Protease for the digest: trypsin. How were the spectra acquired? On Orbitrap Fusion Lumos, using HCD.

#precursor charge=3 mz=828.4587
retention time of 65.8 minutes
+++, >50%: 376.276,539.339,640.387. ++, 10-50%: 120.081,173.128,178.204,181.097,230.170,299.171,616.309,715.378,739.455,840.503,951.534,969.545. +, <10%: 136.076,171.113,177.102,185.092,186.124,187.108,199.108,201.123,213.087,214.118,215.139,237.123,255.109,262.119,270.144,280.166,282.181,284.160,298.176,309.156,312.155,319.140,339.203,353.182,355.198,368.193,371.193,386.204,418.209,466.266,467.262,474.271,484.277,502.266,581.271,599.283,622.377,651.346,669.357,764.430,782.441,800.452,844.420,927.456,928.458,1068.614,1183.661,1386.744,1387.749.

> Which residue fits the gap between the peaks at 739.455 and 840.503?
The gap is 101.048, which matches threonine (T), residue mass 101.048.

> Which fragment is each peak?
m/z 376.276: y(1) +K(tmt)
m/z 539.339: y(2) +Y
m/z 640.387: y(3) +T
m/z 739.455: y(4) +V
m/z 840.503: y(5) +T
m/z 969.545: y(6) +E
m/z 1068.614: y(7) +V
m/z 1386.744: y(10) +GFN
m/z 171.113: b(2) +LG
m/z 299.171: b(3) +Q
m/z 386.204: b(4) +S
m/z 800.452: b(8)
m/z 622.377: y(3)-H2O
m/z 951.534: y(6)-H2O
m/z 368.193: b(4)-H2O
m/z 467.262: b(5)-H2O
m/z 669.357: b(7)-H2O
m/z 782.441: b(8)-H2O
m/z 173.128: int VT-CO
m/z 181.097: int PT-H2O
m/z 186.124: int NV-CO
m/z 187.108: int SV
m/z 199.108: int PT
m/z 201.123: int VT
m/z 214.118: int NV
m/z 215.139: int TI
m/z 262.119: int FN
m/z 280.166: int PTV-H2O
m/z 298.176: int PTV
m/z 319.140: int GFN
m/z 355.198: int PTVG
m/z 418.209: int VGFN
m/z 502.266: int PTVGF
m/z 616.309: int PTVGFN
m/z 120.081: immonium F
m/z 136.076: immonium Y
m/z 230.170: intact tag
m/z 1387.749: y(10) M+1

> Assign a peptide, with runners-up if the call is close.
{"LGQSVTTIPTVGFNVETVTYK(tmt)": 0.99}

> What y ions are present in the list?
y1, y2, y3, y4, y5, y6, y7 and y10.

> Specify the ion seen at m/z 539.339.
At m/z 539.339: y(2), corresponding to the last 2 residues (YK), charge 1+.

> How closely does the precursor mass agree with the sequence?
The error is +0.8 ppm relative to the theoretical m/z of 828.4580.